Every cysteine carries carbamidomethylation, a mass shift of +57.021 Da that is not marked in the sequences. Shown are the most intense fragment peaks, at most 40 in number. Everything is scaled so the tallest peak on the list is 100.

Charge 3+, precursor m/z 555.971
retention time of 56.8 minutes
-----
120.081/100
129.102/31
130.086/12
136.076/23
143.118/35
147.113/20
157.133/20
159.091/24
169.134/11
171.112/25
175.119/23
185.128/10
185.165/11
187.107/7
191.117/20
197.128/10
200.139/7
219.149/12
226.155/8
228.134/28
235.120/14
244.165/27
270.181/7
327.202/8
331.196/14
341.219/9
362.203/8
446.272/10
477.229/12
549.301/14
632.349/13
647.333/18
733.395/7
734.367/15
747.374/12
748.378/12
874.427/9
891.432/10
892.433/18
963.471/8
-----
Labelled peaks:
y1: 147.113
y2: 244.165
y3: 331.196
b2: 185.128
b8: 733.395
y1-H2O: 129.102
y1-NH3: 130.086
y2-H2O: 226.155
a2: 157.133
F immonium: 120.081
Possible identities:
#1 LAAPHATAINEFVSPK (0.90)
Modifications: none
Chemical formula: C76H120N20O22
Theoretical neutral mass: 1664.8886 Da

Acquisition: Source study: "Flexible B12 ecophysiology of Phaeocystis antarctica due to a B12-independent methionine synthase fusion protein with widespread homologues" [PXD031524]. Sample: Phaeocystis antarctica. Digestion of the proteins employed trypsin. The spectra were recorded on Q Exactive.